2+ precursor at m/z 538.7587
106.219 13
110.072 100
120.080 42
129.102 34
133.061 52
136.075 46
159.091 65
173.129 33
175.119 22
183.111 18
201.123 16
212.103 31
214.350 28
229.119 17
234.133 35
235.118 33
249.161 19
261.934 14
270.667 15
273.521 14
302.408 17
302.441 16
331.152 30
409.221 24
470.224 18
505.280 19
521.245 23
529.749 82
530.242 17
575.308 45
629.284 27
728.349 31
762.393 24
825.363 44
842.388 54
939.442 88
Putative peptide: HPNVFGFCR
Chance of being right: 99%
Modifications: none | Theoretical neutral mass: 1075.5022 Da | Matched intensity: 51% | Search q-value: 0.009 | Taxon: Homo sapiens | Neutral mass: 1075.503 Da
Peak labels:
175.119: y1
629.284: y5
728.349: y6
842.388: y7
939.442: y8
470.224: y8++
235.118: b2
825.363: y7-NH3
331.152: b3-H2O
529.749: precursor-H2O++
530.242: precursor-NH3++
212.103: PN internal
110.072: imm H
120.080: imm F

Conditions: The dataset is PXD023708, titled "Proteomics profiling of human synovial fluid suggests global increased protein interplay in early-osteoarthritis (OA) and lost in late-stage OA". The biological material was derived from Homo sapiens. Experimental condition: material: synovial fluid; clinical group: knee osteoarthritis. Cleavage enzyme: trypsin. Tandem mass spectra were obtained on Q Exactive HF-X by means of HCD fragmentation.